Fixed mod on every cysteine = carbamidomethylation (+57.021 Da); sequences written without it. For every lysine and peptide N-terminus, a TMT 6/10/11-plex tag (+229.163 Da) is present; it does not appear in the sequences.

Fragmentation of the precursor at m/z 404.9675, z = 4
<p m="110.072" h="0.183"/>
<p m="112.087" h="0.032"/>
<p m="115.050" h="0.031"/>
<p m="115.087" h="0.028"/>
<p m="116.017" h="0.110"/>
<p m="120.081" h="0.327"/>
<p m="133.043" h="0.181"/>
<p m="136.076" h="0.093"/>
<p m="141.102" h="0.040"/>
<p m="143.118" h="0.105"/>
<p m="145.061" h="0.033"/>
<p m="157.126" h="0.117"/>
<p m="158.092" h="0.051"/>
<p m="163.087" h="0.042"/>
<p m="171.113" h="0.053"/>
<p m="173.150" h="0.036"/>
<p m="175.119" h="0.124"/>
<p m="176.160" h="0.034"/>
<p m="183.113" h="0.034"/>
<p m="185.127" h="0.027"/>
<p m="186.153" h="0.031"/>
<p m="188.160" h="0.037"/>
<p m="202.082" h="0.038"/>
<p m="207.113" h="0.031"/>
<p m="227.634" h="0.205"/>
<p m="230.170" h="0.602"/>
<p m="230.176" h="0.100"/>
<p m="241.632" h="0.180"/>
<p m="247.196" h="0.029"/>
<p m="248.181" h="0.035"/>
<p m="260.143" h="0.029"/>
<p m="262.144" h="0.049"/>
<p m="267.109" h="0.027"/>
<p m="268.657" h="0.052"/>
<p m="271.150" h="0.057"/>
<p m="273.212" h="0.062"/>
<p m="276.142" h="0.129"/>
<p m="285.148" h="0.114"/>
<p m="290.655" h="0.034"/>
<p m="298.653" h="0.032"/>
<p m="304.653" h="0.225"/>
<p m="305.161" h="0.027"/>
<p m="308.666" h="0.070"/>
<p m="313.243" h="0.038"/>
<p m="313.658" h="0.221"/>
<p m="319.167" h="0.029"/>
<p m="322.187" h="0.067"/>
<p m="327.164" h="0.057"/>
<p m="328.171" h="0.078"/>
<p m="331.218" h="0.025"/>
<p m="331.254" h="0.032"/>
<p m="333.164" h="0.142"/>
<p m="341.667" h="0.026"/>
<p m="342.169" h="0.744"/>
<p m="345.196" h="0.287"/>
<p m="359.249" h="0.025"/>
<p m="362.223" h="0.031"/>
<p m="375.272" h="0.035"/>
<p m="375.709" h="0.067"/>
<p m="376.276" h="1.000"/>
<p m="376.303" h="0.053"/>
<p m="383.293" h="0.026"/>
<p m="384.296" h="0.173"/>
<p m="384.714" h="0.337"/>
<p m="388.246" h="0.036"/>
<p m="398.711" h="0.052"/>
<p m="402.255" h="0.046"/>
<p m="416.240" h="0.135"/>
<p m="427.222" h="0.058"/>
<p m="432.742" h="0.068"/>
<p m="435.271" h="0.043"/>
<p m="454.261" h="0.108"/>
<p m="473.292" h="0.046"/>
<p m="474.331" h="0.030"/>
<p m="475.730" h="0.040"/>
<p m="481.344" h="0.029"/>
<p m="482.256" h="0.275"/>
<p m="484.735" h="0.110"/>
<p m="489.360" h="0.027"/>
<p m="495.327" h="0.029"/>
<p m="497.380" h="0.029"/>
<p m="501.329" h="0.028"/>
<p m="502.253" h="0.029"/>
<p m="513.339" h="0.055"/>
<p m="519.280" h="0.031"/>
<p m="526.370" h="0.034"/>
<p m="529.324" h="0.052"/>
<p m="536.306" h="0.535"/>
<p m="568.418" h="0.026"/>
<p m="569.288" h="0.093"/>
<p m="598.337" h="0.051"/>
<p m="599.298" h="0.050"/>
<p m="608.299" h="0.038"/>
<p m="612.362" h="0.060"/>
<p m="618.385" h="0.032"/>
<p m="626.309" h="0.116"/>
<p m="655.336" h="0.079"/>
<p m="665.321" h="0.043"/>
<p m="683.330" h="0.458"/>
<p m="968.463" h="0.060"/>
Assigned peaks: 376.276: y1 +K; 536.306: y2 +C; 268.657: y2++; 345.196: b1 +D; 482.256: b2 +H; 241.632: b2++; 569.288: b3 +S; 285.148: b3++; 626.309: b4 +G; 313.658: b4++; 683.330: b5 +G; 342.169: b5++; 398.711: b6++ +I; 427.222: b7++ +G; 968.463: b8 +D; 484.735: b8++; 359.249: y1-NH3; 519.280: y2-NH3; 260.143: y2-NH3++; 276.142: b3-H2O++; 608.299: b4-H2O; 304.653: b4-H2O++; 665.321: b5-H2O; 333.164: b5-H2O++; 475.730: b8-H2O++; 454.261: a2; 655.336: a5; 115.050: int GG; 143.118: int GI-CO; 145.061: int SG; 171.113: int GI; 202.082: int SGG; 110.072: imm(H); 133.043: imm(C(cam)); 230.170: whole tag
Peptide call: DHSGGIGDICK, very strong
Modified residues: only the fixed ones | Chemical formula: C62[13C]8H115N17[15N]2O22S | Monoisotopic mass: 1615.8394 Da | Precursor mass error: +0.9 ppm | Explained intensity: 62% | Bond coverage: 10 of 10 | Observed mass: 1615.841 Da

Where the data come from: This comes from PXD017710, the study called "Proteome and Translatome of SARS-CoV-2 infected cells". The sample originates from Homo sapiens. Conditions of this sample: run type: fraction series; material: cells; fraction: 3. Protease used: trypsin. Instrument and fragmentation method: Q Exactive HF, HCD.